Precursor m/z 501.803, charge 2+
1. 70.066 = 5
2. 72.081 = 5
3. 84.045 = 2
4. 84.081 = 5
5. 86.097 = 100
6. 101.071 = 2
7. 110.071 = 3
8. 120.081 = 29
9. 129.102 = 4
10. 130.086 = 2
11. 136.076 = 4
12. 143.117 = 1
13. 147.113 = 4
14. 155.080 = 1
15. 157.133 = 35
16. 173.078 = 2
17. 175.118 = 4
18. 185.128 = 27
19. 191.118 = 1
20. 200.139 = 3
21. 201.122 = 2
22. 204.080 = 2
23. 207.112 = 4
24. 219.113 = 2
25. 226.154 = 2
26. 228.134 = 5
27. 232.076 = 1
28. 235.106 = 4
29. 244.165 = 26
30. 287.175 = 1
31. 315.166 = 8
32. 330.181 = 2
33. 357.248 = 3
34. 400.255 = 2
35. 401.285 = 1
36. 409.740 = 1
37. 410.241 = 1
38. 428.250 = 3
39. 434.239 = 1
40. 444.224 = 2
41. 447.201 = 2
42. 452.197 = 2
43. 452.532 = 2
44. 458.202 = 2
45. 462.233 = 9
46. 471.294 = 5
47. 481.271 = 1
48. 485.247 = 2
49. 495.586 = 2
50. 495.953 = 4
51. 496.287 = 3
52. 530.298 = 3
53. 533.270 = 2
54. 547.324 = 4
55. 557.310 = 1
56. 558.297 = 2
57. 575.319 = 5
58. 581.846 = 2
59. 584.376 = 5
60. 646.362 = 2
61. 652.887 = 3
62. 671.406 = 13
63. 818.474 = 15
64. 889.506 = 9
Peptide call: IAFSINIPK
How sure: very strong
Other candidates: none in contention
Elemental formula: C48H79N11O12
Calculated monoisotopic mass: 1001.5910 Da
Matched intensity: 80%
Bonds covered: 8 of 8
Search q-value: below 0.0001
Source protein: Succinate--CoA ligase [ADP-forming] subunit beta (sucC, A0ABN3Z9V8)
Protein's organism: Bacillus atrophaeus
Measured neutral mass: 1001.591 Da
Residues whose order the peaks leave open: none
Fragment ions:
imm P 70.066
imm K-NH3 84.081
imm L/I 86.097
imm F 120.081
y1-H2O 129.102
y1-NH3 130.086
y1 147.113
a2 157.133
b2 185.128
AF-CO internal 191.118
IN-CO internal 200.139
SI internal 201.122
FS-CO internal 207.112
AF internal 219.113
y2-H2O 226.154
IN internal 228.134
FS internal 235.106
y2 244.165
SIN internal 315.166
y3 357.248
y7²⁺ 409.740
SINI internal 428.250
FSIN internal 462.233
y4 471.294
y5 584.376
y6 671.406
y7 818.474
y8 889.506

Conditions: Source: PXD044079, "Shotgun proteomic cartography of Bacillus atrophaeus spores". The sample was taken from Bacillus atrophaeus ATCC 9372. Experimental condition: strain: ATCC 9372; material: spores; extract: SDS-PAGE single band, trypsin digest. The proteins had been digested by trypsin. Acquisition instrument: Q Exactive HF.